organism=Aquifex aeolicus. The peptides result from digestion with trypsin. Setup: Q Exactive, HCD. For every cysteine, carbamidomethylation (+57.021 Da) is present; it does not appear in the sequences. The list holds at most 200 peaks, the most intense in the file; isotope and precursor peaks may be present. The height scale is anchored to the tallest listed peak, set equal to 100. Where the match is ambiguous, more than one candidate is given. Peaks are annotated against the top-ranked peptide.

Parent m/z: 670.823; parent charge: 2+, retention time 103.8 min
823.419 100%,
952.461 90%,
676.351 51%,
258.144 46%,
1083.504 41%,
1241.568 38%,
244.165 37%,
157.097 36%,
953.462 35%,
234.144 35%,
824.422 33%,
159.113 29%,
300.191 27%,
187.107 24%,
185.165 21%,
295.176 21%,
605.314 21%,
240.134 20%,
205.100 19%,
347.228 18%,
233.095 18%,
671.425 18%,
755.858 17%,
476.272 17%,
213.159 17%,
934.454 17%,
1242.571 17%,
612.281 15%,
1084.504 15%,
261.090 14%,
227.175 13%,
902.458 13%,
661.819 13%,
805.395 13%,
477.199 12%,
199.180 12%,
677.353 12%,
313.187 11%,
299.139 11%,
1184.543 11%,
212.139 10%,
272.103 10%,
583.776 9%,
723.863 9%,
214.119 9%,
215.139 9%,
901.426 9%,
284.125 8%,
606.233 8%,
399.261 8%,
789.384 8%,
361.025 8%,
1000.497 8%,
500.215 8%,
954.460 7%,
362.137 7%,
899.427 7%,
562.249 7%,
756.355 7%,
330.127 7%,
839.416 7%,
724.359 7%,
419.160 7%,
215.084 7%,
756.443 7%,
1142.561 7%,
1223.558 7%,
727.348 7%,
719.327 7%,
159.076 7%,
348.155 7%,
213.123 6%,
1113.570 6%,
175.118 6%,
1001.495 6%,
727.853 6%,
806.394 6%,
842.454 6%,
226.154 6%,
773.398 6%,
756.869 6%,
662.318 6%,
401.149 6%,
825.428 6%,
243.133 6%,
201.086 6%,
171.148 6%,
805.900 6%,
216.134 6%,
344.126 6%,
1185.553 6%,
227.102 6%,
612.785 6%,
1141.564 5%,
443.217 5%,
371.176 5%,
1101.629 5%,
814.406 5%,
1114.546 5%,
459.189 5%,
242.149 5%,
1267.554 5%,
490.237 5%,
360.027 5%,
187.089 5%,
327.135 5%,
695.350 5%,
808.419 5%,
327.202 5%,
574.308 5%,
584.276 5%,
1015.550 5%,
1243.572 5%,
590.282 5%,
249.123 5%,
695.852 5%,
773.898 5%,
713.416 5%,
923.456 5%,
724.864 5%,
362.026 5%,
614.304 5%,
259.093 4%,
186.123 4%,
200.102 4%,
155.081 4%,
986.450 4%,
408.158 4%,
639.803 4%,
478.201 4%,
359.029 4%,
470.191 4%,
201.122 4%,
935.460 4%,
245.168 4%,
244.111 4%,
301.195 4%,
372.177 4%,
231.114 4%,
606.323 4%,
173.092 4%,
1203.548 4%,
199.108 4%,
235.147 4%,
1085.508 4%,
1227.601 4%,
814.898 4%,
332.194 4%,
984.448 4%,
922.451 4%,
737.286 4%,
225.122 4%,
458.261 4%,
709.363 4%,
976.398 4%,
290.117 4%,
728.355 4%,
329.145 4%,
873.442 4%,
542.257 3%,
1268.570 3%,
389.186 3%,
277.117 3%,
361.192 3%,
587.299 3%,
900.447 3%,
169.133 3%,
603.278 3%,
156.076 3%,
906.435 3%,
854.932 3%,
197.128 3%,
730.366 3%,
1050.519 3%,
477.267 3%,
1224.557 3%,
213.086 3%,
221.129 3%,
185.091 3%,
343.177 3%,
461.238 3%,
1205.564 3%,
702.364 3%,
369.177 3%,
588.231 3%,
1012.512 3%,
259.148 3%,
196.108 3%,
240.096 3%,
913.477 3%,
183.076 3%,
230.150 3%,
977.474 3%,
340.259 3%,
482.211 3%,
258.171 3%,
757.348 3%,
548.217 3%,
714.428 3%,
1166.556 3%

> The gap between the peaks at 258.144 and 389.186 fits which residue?
The gap amounts to 131.042; the matching residue is methionine (M) at residue mass 131.040.

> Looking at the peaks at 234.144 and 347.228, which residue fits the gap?
Subtraction gives 113.084, which matches the residue mass of leucine or isoleucine (L/I) (113.084).

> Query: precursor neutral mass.
Using (m/z − 1.00728) × 2, the mass is 1339.631 Da.

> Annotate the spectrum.
| m/z | ion |
|---|---|
| 157.097 | b2 |
| 159.076 | internal GT |
| 173.092 | internal AE-CO |
| 183.076 | internal AE-H2O |
| 201.086 | internal AE |
| 201.122 | internal IS |
| 205.100 | internal TM-CO |
| 215.084 | internal TM-H2O |
| 215.139 | internal EI-CO |
| 216.134 | y2-H2O |
| 225.122 | internal EI-H2O |
| 230.150 | a3 |
| 233.095 | internal TM |
| 234.144 | y2 |
| 235.147 | y2 13C |
| 240.134 | b3-H2O |
| 243.133 | internal EI |
| 249.123 | internal EF-CO |
| 258.144 | b3 |
| 259.093 | internal EE |
| 259.148 | b3 13C |
| 261.090 | internal ME |
| 272.103 | internal GTM-H2O |
| 277.117 | internal EF |
| 290.117 | internal GTM |
| 330.127 | internal AEE |
| 344.126 | internal TME-H2O |
| 347.228 | y3 |
| 348.155 | internal EFA |
| 361.192 | a4 |
| 362.137 | internal TME |
| 371.176 | b4-H2O |
| 372.177 | internal EEI |
| 389.186 | b4 |
| 408.158 | internal MEF |
| 419.160 | internal GTME |
| 443.217 | internal AEEI |
| 458.261 | y4-H2O |
| 476.272 | y4 |
| 477.199 | internal EFAE |
| 478.201 | internal EFAE 13C |
| 500.215 | b5-H2O |
| 542.257 | y9++ |
| 583.776 | y10-H2O++ |
| 584.276 | y10-H2O++ 13C |
| 587.299 | y5-H2O |
| 605.314 | y5 |
| 606.323 | y5 13C |
| 612.281 | y11-H2O++ |
| 612.785 | y11-H2O++ 13C |
| 661.819 | precursor-H2O++ |
| 662.318 | precursor-H2O++ 13C |
| 676.351 | y6 |
| 677.353 | y6 13C |
| 823.419 | y7 |
| 824.422 | y7 13C |
| 825.428 | y7 13C2 |
| 934.454 | y8-H2O |
| 935.460 | y8-H2O 13C |
| 952.461 | y8 |
| 953.462 | y8 13C |
| 954.460 | y8 13C2 |
| 976.398 | b9-H2O |
| 1083.504 | y9 |
| 1084.504 | y9 13C |
| 1085.508 | y9 13C2 |
| 1184.543 | y10 |
| 1185.553 | y10 13C |
| 1223.558 | y11-H2O |
| 1224.557 | y11-H2O 13C |
| 1241.568 | y11 |
| 1242.571 | y11 13C |
| 1243.572 | y11 13C2 |

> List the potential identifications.
- VGTMEFAEEISK: confident, 99%

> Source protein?
Isocitrate dehydrogenase [NADP] (icd, O67480), residues 412 to 423.

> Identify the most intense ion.
m/z 823.419: y7, the last 7 residues (FAEEISK), charge 1+.

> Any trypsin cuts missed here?
The peptide contains none.

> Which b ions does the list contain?
b2, b3 and b4.